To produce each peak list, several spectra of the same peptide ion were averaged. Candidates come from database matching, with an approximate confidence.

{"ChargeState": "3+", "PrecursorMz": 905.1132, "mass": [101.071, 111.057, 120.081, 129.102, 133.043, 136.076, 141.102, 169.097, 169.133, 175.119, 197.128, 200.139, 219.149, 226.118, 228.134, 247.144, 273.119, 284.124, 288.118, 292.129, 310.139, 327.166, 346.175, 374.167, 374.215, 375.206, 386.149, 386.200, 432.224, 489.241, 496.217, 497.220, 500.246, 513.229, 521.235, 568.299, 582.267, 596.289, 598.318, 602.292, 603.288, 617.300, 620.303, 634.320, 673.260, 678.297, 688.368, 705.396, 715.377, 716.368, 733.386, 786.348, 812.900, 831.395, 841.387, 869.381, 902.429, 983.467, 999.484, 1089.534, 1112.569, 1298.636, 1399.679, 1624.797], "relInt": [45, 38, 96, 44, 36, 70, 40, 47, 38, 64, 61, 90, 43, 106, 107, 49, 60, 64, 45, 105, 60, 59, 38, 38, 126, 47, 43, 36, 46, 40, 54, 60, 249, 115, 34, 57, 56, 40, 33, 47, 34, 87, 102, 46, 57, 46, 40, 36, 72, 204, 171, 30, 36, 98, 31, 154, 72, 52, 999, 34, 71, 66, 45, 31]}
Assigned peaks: y1+ = 175.12, y3+ = 374.22, y4+ = 489.24, y5+ = 617.30, y6+ = 716.37, y7+ = 831.40, y8+ = 902.43, y9+ = 999.48, y9++ = 500.25, y10+ = 1112.57, y12+ = 1298.64, y13+ = 1399.68, y15+ = 1624.80, y15++ = 812.90, b2+ = 247.14, b6+ = 620.30, b7+ = 733.39, b10+ = 1089.53, b6-H2O+ = 602.29, b7-H2O+ = 715.38, a2+ = 219.15, a7+ = 705.40, internal-PA-CO = 141.10, internal-PA = 169.10, internal-PV-CO = 169.13, internal-PV = 197.13, internal-VQ-CO = 200.14, internal-PQ = 226.12, internal-VQ = 228.13, internal-SGQ = 273.12, internal-PAD = 284.12, internal-TGE = 288.12, internal-PQT = 327.17, internal-TSGQ = 374.17, internal-C[+57.0215]PQ = 386.15, internal-SGQI = 386.20, internal-PQTGE = 513.23, internal-PVC[+57.0215]PQ = 582.27, Imm-Q = 101.07, Imm-F = 120.08, Imm-C(cam) = 133.04, b6-H2O+ isotope = 603.29
Best hit: VFTSGQIPVC[+57.0215]PQTGEIPADVQDQAR (99%)
Chemical formula: C116H185N33O40S
Explained intensity: 77%
Cleavages seen: 15 of 24
Protein's organism: Escherichia coli
Order taken from the database: V1-F2, T3-Q6, P8-C10, P11-Q12, G14-E15, Q23-A24

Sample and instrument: Taxonomy: Escherichia coli. Note that fragmentation was by HCD.